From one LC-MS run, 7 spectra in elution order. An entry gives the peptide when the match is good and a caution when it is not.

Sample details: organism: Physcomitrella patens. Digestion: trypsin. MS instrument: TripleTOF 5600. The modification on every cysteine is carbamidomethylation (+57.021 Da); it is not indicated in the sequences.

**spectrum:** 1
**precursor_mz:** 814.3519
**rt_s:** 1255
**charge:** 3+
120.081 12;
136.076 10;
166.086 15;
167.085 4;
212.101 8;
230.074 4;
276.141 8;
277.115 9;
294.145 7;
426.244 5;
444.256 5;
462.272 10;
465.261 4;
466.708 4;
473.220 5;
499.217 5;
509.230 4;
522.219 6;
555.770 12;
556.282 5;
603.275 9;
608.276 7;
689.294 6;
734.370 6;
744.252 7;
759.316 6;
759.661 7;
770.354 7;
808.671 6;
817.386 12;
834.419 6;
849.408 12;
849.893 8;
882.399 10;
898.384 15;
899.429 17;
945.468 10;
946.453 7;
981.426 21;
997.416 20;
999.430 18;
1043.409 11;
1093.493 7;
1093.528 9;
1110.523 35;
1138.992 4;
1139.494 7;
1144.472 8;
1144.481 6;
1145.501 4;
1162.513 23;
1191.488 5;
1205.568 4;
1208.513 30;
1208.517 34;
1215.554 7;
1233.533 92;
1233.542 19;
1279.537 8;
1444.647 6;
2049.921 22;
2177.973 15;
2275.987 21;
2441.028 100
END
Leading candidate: GGDLTTHSETYAPNPRPDS[Phospho]AQF
Confidence in the match: good
Other candidates: none
Molecular formula: C101H150N29O40P
Cleavages seen: 9 of 21
Identified fragments:
166.086  y1
294.145  y2
744.252  y6
997.416  y8
499.217  y8++
1208.513  y10
1279.537  y11
230.074  b3
898.384  b9
999.430  b10
1162.513  b11
1233.542  b12
1444.647  b14
849.408  b16++
2275.987  b21
277.115  y2-NH3
899.429  y8-H3PO4
1110.523  y10-H3PO4
1191.488  y10-NH3
555.770  y10-H3PO4++
981.426  b10-H2O
1144.481  b11-H2O
608.276  b12-H2O++
2049.921  b20-H3PO4
2177.973  b21-H3PO4
808.671  parent-NH3+++
465.261  int(PNPR)
120.081  immonium F
136.076  immonium Y

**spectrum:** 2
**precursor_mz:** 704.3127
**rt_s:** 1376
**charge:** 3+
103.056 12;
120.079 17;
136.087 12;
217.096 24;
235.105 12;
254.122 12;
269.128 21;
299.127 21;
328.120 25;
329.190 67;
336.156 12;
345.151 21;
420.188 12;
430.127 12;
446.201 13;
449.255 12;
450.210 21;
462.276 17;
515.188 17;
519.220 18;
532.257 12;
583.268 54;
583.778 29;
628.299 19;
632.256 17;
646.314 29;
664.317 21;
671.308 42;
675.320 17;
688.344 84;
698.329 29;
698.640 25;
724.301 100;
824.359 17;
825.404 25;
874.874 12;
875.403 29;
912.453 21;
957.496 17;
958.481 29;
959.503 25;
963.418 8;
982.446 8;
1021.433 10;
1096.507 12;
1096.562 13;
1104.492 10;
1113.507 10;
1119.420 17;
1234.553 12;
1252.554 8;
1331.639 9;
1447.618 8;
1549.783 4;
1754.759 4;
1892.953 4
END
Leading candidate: FSQTSLPSS[Phospho]PSSHPFDGPR
Confidence in the match: good
Other candidates: none
Molecular formula: C89H132N25O33P
Cleavages seen: 10 of 18
Identified fragments:
329.190  y3
688.344  y6
825.404  y7
1096.507  y10
632.256  y11++
1447.618  y13
724.301  y13++
824.359  y15++
874.874  y16++
982.446  y18++
235.105  b2
671.308  y6-NH3
336.156  y6-NH3++
583.268  y11-H3PO4++
1252.554  y12-H3PO4
675.320  y13-H3PO4++
217.096  b2-H2O
345.151  b3-H2O
446.201  b4-H2O
646.314  b6-H2O
698.640  parent-NH3+++
120.079  immonium F

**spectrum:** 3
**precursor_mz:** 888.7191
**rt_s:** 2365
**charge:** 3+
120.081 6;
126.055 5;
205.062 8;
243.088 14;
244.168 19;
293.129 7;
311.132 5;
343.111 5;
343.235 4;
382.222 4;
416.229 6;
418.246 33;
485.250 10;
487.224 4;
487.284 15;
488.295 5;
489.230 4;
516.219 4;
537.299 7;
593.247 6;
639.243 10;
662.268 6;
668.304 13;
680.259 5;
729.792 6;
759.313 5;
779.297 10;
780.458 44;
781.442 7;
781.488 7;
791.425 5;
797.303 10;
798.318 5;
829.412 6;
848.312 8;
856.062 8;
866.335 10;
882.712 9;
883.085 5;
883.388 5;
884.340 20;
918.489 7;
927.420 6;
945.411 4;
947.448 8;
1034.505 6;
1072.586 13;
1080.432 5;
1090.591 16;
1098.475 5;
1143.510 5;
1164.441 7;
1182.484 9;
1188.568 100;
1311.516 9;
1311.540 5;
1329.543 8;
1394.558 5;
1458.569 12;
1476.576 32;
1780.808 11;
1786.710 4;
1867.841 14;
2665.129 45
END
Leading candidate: M[Oxidation]GSSPYGTSPGGSFM[Oxidation]PGSS[Phospho]PPVGSVPK
Confidence in the match: good
Other candidates: M[Oxidation]GSSPYGTSPGGSFM[Oxidation]PGS[Phospho]SPPVGSVPK, speculative
Same sequence; the site is what is uncertain.
Molecular formula: C111H171N28O42PS2
Cleavages seen: 14 of 26
Identified fragments for the leading candidate:
244.168  y2
343.235  y3
487.284  y5
780.458  y8
947.448  y9
1034.505  y10
1188.568  y12
668.304  y13++
1780.808  y18
1867.841  y19
1143.510  y23++
205.062  b2
639.243  b6
797.303  b8
884.340  b9
1182.484  b13
1329.543  b14
1476.576  b15
382.222  y8-NH3++
1090.591  y12-H3PO4
779.297  b8-H2O
866.335  b9-H2O
1164.441  b13-H2O
1311.540  b14-H2O
1458.569  b15-H2O
1786.710  b19-H3PO4
856.062  parent-H3PO4+++
882.712  parent-H2O+++
537.299  int(PPVGSV)
120.081  immonium F

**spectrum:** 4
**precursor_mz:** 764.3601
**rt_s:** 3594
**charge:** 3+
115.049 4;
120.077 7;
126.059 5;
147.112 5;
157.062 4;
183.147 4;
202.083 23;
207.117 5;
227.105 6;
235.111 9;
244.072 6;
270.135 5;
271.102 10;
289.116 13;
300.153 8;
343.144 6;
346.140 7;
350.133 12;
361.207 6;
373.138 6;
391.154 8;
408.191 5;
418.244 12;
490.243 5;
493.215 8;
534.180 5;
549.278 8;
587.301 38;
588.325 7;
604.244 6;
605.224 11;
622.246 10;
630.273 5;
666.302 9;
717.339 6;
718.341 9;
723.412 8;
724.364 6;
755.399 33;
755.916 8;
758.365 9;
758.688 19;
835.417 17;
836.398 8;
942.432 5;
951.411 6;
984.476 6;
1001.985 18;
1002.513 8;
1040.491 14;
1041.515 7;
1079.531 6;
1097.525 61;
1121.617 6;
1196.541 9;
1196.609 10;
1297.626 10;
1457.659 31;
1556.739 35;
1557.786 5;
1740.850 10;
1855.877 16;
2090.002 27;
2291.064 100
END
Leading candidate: SNSFDAIVCTVGGGTTHPEVDK
Confidence in the match: firm
Other candidates: none
Molecular formula: C96H151N27O36S
Cleavages seen: 16 of 21
Identified fragments:
147.112  y1
361.207  y3
490.243  y4
587.301  y5
724.364  y6
1040.491  y10
1097.525  y11
1196.609  y12
1297.626  y13
1457.659  y14
1556.739  y15
835.417  y16++
1740.850  y17
1855.877  y18
1001.985  y19++
2090.002  y20
202.083  b2
289.116  b3
622.246  b6
1079.531  y11-H2O
271.102  b3-H2O
534.180  b5-NH3
604.244  b6-H2O
605.224  b6-NH3
758.365  parent-H2O+++
758.688  parent-NH3+++
2291.064  parent
115.049  int(GG)
300.153  int(DAI)
350.133  int(SFD)

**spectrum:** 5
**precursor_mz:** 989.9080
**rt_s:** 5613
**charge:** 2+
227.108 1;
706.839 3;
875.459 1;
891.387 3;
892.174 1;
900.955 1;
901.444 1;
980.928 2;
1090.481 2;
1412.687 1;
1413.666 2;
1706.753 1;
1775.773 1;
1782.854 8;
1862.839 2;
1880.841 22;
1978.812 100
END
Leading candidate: SRPSGGFSDQAPRS[Phospho]PVS[Phospho]S
Confidence in the match: fair
Other candidates: SRPSGGFSDQAPRS[Phospho]PVSS[Phospho], speculative
Same sequence; the site is what is uncertain.
Identified fragments for the leading candidate:
891.387  b9
1090.481  b11
1706.753  b16
1412.687  b14-H3PO4
706.839  b14-H3PO4++
1775.773  b17-H3PO4
1978.812  parent

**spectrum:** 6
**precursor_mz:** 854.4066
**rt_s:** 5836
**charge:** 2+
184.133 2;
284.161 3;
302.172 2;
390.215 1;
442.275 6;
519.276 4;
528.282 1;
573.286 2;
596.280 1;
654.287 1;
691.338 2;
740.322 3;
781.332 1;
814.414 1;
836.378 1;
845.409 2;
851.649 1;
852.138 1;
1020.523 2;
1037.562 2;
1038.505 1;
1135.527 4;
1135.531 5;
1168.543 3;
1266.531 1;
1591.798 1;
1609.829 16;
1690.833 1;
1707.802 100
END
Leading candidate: STLVGDPEGSRS[Phospho]PVAR
Confidence in the match: fair
Other candidates: STLVGDPEGS[Phospho]RSPVAR, speculative
Same sequence; the site is what is uncertain.
Identified fragments for the leading candidate:
442.275  y4
1135.527  y10
654.287  y12++
302.172  b3
573.286  b6
1266.531  b12
519.276  y10-H3PO4++
284.161  b3-H2O
1707.802  parent

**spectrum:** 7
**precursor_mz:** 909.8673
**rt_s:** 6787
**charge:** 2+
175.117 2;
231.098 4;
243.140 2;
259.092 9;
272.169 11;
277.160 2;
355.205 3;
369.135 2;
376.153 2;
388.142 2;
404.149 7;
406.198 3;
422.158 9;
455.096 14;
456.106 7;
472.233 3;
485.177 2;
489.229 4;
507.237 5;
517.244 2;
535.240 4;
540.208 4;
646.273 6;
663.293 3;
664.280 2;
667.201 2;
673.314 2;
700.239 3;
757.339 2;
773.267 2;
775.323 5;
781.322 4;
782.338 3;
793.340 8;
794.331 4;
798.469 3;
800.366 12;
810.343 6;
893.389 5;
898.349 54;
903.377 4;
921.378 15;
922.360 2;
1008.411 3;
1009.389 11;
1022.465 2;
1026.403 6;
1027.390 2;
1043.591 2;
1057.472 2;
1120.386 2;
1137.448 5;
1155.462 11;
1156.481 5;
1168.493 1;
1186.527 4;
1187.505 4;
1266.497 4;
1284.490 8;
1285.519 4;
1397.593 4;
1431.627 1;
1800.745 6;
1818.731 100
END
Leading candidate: EEYLEEQPTCST[Phospho]PR
Confidence in the match: good
Other candidates: EEYLEEQPTCS[Phospho]TPR, speculative
Same sequence; the site is what is uncertain.
Molecular formula: C72H112N19O32PS
Cleavages seen: 10 of 13
Identified fragments for the leading candidate:
175.117  y1
272.169  y2
540.208  y4
700.239  y5
898.349  y7
1026.403  y8
1155.462  y9
1284.490  y10
1397.593  y11
259.092  b2
422.158  b3
535.240  b4
664.280  b5
793.340  b6
921.378  b7
355.205  y3-H3PO4
800.366  y7-H3PO4
1008.411  y8-H2O
1009.389  y8-NH3
1057.472  y9-H3PO4
1137.448  y9-H2O
1186.527  y10-H3PO4
1266.497  y10-H2O
404.149  b3-H2O
646.273  b5-H2O
775.323  b6-H2O
903.377  b7-H2O
231.098  a2
893.389  a7
1818.731  parent
406.198  int(EYL)